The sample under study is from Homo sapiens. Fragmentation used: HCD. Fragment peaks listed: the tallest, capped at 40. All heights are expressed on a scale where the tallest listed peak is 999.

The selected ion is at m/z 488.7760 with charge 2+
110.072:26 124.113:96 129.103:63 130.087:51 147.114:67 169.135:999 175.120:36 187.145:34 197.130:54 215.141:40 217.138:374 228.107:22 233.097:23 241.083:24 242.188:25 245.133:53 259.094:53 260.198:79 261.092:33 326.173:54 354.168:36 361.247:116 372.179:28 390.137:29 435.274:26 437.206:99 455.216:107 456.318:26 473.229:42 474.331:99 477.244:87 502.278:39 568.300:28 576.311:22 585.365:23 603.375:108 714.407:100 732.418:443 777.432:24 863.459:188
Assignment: LMEELTLK - secure
Modified residues: none; Elemental formula: C43H77N9O14S; Calculated monoisotopic mass: 975.5311 Da; Matched intensity: 57%; Bond coverage: 7 of 7; From protein: Probable ATP-dependent RNA helicase DDX6 (DDX6, P26196); Protein's organism: Homo sapiens; Order not shown by the fragments: none
Marked peaks:
y1: 147.114
y2: 260.198
y3: 361.247
y4: 474.331
y5: 603.375
y6: 732.418
y7: 863.459
b2: 245.133
y1-18: 129.103
y1-17: 130.087
y2-18: 242.188
y4-18: 456.318
y5-18: 585.365
y6-18: 714.407
a2: 217.138
internal LT-28: 187.145
internal LT-18: 197.130
internal LT: 215.141
internal ME-28: 233.097
internal EE-18: 241.083
internal EE: 259.094
internal ME: 261.092
internal EEL-18: 354.168
internal EEL: 372.179
internal MEE: 390.137
internal EELT: 473.229